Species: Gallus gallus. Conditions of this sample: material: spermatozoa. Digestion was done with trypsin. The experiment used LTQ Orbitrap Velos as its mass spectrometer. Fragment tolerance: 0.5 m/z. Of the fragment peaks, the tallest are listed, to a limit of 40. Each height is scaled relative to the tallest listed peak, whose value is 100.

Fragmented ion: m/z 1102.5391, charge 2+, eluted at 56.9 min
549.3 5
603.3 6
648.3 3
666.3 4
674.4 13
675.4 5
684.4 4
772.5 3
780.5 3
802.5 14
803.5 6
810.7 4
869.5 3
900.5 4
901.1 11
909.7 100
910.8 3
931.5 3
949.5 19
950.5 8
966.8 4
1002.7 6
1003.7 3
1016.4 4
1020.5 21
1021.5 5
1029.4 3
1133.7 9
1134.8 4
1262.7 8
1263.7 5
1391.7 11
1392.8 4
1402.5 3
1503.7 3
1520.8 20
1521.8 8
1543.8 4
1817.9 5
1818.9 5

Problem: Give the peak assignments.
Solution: 603.3 is y5 | 666.3 is b7-H2O | 674.4 is y6 | 675.4 is y6 13C | 684.4 is b7 | 802.5 is y7 | 803.5 is y7 13C | 810.7 is y14++ | 900.5 is y16-H2O++ | 909.7 is y16++ | 931.5 is y8-H2O | 949.5 is y8 | 950.5 is y8 13C | 1020.5 is y9 | 1021.5 is y9 13C | 1133.7 is y10 | 1134.8 is y10 13C | 1262.7 is y11 | 1263.7 is y11 13C | 1391.7 is y12 | 1392.8 is y12 13C | 1402.5 is b13 | 1503.7 is y13-NH3 | 1520.8 is y13 | 1521.8 is y13 13C | 1817.9 is y16 | 1818.9 is y16 13C

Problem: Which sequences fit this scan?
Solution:
1. EAADPTVEEELAFKAAQEQK	high

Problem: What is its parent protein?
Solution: Radial spoke head component 4A (LOC107049033, A0A8V0YSE6), residues 614 to 633.

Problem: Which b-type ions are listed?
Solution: b7 and b13.